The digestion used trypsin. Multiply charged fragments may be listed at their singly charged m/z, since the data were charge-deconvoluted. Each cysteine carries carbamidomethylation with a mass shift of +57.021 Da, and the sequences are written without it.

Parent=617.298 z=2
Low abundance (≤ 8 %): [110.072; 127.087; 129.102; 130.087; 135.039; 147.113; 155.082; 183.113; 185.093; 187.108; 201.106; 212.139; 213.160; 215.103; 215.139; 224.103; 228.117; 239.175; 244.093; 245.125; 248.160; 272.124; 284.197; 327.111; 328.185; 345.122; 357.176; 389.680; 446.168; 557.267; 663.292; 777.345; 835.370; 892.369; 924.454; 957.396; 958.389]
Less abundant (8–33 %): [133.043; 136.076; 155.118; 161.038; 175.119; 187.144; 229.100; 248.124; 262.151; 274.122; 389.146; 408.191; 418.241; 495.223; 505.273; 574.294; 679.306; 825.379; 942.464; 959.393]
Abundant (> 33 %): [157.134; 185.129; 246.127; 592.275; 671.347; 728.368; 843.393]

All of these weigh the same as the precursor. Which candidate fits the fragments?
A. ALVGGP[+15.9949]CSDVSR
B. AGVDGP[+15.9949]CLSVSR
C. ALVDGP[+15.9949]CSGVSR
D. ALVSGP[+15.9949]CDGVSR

ALVDGP[+15.9949]CSGVSR, listed as C.

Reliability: 90%
Peak assignments: 133.04 is immonium C(cam) | 157.13 is a_2 | 175.12 is y_1 | 185.13 is b_2 | 245.13 is y_2-NH3 | 262.15 is y_2 | 272.12 is int(VDG) | 284.20 is b_3 | 328.19 is int(LVD) | 389.68 is y_7²⁺ | 418.24 is y_4 | 505.27 is y_5 | 835.37 is y_8